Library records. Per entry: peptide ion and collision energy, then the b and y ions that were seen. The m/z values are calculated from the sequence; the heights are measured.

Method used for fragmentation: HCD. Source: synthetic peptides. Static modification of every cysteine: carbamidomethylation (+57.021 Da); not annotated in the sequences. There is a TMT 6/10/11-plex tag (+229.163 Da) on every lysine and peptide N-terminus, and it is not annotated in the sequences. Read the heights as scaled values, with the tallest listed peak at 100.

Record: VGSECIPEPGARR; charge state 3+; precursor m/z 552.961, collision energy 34
175.119	20	y1
278.669	100	y5 2+
329.239	6	b1
343.191	1	y6 2+
386.260	4	b2
391.717	49	y7 2+
448.259	3	y8 2+
459.279	3	y4
473.292	8	b3
528.274	8	y9 2+
556.331	35	y5
602.335	37	b4
636.312	1	y11 2+
664.822	6	y12 2+
685.374	4	y6
741.882	6	b12 2+
762.365	44	b5
782.427	28	y7
875.449	14	b6
1101.545	6	b8

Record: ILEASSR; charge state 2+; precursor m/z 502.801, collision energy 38
175.119	79	y1
262.151	10	y2
343.254	71	b1
349.183	7	y3
420.220	79	y4
456.338	43	b2
549.263	21	y5
585.381	100	b3
656.418	59	b4
662.347	65	y6
743.450	36	b5

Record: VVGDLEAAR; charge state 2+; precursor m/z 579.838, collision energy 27
175.119	32	y1
246.156	5	y2
317.193	38	y3
329.239	35	b1
428.307	11	b2
559.320	96	y5
600.355	100	b4
713.440	8	b5
731.368	13	y7
830.437	36	y8
842.482	38	b6
913.519	16	b7
984.556	19	b8

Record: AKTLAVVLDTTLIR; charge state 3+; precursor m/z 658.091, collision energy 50
175.119	90	y1
288.203	12	y2
301.207	25	b1
329.736	16	b2 2+
380.260	54	b3 2+
401.287	10	y3
436.802	76	b4 2+
472.321	100	b5 2+
502.335	12	y4
521.855	60	b6 2+
571.389	19	b7 2+
603.382	48	y5
627.931	1	b8 2+
658.465	5	b2
685.445	8	b9 2+
718.409	6	y6
759.513	7	b3
831.493	5	y7
872.597	6	b4
930.562	4	y8
943.634	8	b5
1029.630	2	y9
1042.703	4	b6
1100.667	3	y10
1141.771	1	b7
1213.751	2	y11

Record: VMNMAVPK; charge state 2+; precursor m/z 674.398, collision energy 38
329.239	30	b1
376.276	12	y1
460.279	11	b2
473.328	100	y2
572.397	8	y3
574.322	17	b3
643.434	6	y4
705.363	19	b4
774.474	3	y5
776.400	37	b5
875.468	24	b6
888.517	2	y6
1019.558	4	y7

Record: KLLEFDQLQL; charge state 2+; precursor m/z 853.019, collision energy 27
260.160	10	y2
373.245	3	y3
501.303	3	y4
545.357	3	b5 2+
587.428	3	b1
602.871	35	b6 2+
666.900	38	b7 2+
700.512	1	b2
723.442	65	b8 2+
763.398	1	y6
787.471	100	b9 2+
813.596	3	b3
942.639	4	b4
1089.707	2	b5
1204.734	5	b6
1332.793	5	b7
1445.877	7	b8